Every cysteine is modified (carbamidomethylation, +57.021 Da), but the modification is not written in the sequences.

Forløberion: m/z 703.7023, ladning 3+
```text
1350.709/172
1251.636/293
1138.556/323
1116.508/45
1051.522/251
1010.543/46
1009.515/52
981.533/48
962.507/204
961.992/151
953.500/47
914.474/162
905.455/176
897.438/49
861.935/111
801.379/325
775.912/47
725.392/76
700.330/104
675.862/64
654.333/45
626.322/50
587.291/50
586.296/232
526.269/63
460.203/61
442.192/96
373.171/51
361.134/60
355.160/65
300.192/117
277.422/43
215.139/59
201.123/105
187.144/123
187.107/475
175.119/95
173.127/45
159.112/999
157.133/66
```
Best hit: SVLSGDTVVLSHITNPGQER
Posterior probability: 0.99
Elemental formula: C89H149N27O32
Monoisotopic mass: 2108.0862 Da
Backbone bonds with an ion: 14 of 19
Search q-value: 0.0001
Protein: Probable endonuclease LCL3 (ASPBRDRAFT_124683, A0A1L9ULF2)
Residues: 9-28
Species: Aspergillus brasiliensis
Precursor neutral mass: 2108.085 Da
Annotated peaks: y(1) = 175.119, y(5) = 586.296, y(6) = 700.330, y(7) = 801.379, y(8) = 914.474, y(9) = 1051.522, y(9)^2+ = 526.269, y(10) = 1138.556, y(11) = 1251.636, y(11)^2+ = 626.322, y(12) = 1350.709, y(12)^2+ = 675.862, y(13)^2+ = 725.392, y(14)^2+ = 775.912, y(16)^2+ = 861.935, y(17)^2+ = 905.455, y(18)^2+ = 961.992, b(2) = 187.107, b(3) = 300.192, y(8)-NH3 = 897.438, y(18)-NH3^2+ = 953.500, a(2) = 159.112, internal LS-CO = 173.127, internal IT-CO = 187.144, internal LS = 201.123, internal IT = 215.139, internal SGDT = 361.134, internal LSGD = 373.171

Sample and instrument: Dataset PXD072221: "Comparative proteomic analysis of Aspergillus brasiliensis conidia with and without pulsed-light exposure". Organism of origin: Aspergillus brasiliensis CBS 101740. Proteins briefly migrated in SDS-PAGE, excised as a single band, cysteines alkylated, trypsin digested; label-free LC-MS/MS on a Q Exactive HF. Sample details: strain: CBS 101740; material: conidia; treatment: untreated control; dose: 0 J/cm2. Protein cleavage by trypsin. The mass spectrometer was Q Exactive HF.